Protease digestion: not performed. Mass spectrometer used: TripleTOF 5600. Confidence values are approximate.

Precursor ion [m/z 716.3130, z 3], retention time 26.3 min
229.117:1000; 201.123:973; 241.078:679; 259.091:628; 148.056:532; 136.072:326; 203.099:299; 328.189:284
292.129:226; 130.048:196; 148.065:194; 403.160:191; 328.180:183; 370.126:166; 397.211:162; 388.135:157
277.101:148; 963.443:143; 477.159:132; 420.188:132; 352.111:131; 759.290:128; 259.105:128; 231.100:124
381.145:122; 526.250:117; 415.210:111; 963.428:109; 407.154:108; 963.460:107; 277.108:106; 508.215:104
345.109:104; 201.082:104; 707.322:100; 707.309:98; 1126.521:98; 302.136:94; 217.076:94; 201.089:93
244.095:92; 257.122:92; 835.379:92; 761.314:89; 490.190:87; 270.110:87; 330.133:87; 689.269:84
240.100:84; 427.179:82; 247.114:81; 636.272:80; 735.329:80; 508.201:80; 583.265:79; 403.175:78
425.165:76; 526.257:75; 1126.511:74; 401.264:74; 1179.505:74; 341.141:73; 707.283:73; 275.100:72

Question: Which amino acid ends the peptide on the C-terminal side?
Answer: Glutamate [E].

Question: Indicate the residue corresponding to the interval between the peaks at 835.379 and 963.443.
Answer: Gap of 128.064 observed, consistent with residue mass 128.059 for glutamine (Q).

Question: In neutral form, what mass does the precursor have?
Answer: The m/z less the proton mass (1.00728), all multiplied by 3, is 2145.917 Da.

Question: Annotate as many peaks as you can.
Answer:
130.048 → y1-H2O
148.056 → y1
201.089 → internal-AE
201.123 → a2
229.117 → b2
244.095 → internal-QD
257.122 → internal-QQ
259.091 → y2-H2O
277.101 → y2
292.129 → internal-YQ
302.136 → internal-TAE
328.189 → b3
330.133 → internal-AEE
388.135 → y3-H2O
397.211 → b4-H2O
407.154 → internal-YQD
415.210 → b4
420.188 → internal-YQQ
508.201 → internal-SEYQ
526.250 → b5-H2O
689.269 → y6-H2O
707.283 → y6
707.322 → b6
835.379 → b7
963.443 → b8
1126.511 → b9

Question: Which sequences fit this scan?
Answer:
- DLVSEYQQYQDATAEEEE, 99%

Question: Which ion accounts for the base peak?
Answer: The m/z 229.117 peak is b2, meaning the first 2 residues (DL), charge 1+.

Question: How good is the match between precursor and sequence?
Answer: The m/z should be 716.3027 in theory, so the error is +14.4 ppm.

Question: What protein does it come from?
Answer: Tubulin beta chain (TUBB, P07437), residues 417 to 434 (other genes whose proteins hold it: 2).

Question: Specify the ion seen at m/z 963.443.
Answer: Ion: b8. m/z: 963.443. Corresponds to the first 8 residues (DLVSEYQQ), charge 1+.